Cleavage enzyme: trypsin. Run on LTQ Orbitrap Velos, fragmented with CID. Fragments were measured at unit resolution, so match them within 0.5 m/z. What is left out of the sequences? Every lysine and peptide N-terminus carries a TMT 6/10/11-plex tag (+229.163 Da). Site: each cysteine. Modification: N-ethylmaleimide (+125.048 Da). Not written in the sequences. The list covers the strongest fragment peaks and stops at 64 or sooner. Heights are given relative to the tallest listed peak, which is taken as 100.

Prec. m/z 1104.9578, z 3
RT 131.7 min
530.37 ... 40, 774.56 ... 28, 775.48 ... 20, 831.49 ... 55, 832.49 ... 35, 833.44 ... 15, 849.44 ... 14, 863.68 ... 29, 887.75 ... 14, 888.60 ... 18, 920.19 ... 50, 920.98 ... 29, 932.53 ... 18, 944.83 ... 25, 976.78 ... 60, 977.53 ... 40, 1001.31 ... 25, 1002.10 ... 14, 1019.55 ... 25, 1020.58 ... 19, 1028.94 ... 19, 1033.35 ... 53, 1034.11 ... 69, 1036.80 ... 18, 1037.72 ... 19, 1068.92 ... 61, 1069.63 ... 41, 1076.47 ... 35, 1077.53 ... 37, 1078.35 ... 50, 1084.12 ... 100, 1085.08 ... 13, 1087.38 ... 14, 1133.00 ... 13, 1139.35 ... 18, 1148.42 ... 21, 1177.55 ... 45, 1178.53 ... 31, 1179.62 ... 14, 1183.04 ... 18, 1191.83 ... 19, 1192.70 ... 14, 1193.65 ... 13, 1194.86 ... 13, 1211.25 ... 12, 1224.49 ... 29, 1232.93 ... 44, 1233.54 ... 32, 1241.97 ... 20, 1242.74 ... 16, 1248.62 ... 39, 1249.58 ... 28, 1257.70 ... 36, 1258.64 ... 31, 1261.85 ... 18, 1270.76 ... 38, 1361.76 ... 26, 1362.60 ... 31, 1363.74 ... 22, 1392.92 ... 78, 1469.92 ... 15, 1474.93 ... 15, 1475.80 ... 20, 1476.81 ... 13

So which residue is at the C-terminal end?
Lysine, i.e. K.

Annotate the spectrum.
530.37	y3
774.56	y5
831.49	y6
932.53	y7
1019.55	y8
1076.47	y9
1177.55	y10
1248.62	y11
1361.76	y12
1474.93	y13
1028.94	y18^2
1362.60	y25^2
1257.70	b10
863.68	b14^2
920.19	b15^2
976.78	b16^2
1033.35	b17^2
1068.92	b18^2
1241.97	b22^2 or y23^2
832.49	y6+i
1020.58	y8+i
1178.53	y10+i
1249.58	y11+i
1258.64	b10+i

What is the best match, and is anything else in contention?
M(ox)VLLQGGEALPFSHLILATGSTGPFPGK - 99%

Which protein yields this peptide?
Ferroptosis suppressor protein 1 (Aifm2, Q8BUE4), residues 91 to 118.